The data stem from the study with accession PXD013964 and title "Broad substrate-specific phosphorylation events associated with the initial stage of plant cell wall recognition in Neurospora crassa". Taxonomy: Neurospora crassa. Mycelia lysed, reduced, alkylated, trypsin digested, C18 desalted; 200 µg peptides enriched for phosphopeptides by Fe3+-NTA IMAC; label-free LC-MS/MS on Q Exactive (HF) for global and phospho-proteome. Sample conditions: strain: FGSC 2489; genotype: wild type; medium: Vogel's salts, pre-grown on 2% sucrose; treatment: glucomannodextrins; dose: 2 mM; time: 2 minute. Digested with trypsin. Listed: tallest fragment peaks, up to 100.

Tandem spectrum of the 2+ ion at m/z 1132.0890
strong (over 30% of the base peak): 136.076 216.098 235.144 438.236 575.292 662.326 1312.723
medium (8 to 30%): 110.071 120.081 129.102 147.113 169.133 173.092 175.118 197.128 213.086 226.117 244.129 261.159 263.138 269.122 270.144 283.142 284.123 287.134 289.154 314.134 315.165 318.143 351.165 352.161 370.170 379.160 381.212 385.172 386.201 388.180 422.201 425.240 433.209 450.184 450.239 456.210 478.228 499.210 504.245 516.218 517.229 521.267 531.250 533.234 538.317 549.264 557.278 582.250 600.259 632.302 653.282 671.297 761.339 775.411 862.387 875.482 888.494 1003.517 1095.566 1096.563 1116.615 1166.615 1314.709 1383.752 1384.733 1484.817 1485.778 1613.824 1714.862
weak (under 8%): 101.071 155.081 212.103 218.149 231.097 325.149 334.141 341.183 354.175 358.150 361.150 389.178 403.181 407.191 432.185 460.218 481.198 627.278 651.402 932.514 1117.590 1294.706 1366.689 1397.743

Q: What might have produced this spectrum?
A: YVSGAATETAPVIDLLSHGYAK, 99%

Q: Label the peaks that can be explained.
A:
147.113 → y1 +K
218.149 → y2 +A
381.212 → y3 +Y
438.236 → y4 +G
575.292 → y5 +H
662.326 → y6 +S
775.411 → y7 +L
888.494 → y8 +L
1003.517 → y9 +D
1116.615 → y10 +I
1312.723 → y12 +PV
1383.752 → y13 +A
1484.817 → y14 +T
1613.824 → y15 +E
263.138 → b2 +YV
407.191 → b4 +SG
478.228 → b5 +A
549.264 → b6 +A
129.102 → y1-H2O
1294.706 → y12-H2O
389.178 → b4-H2O
460.218 → b5-H2O
531.250 → b6-H2O
632.302 → b7-H2O
761.339 → b8-H2O
862.387 → b9-H2O
235.144 → a2
521.267 → a6
155.081 → int. AT-H2O
169.133 → int. PV-CO
173.092 → int. AT
197.128 → int. PV
213.086 → int. TE-H2O
216.098 → int. SGA
226.117 → int. VSG-H2O
231.097 → int. TE
244.129 → int. VSG
270.144 → int. TAP
287.134 → int. SGAA
315.165 → int. VSGA
358.150 → int. HGY
403.181 → int. ATET
425.240 → int. PVID
651.402 → int. PVIDLL
110.071 → immonium H
136.076 → immonium Y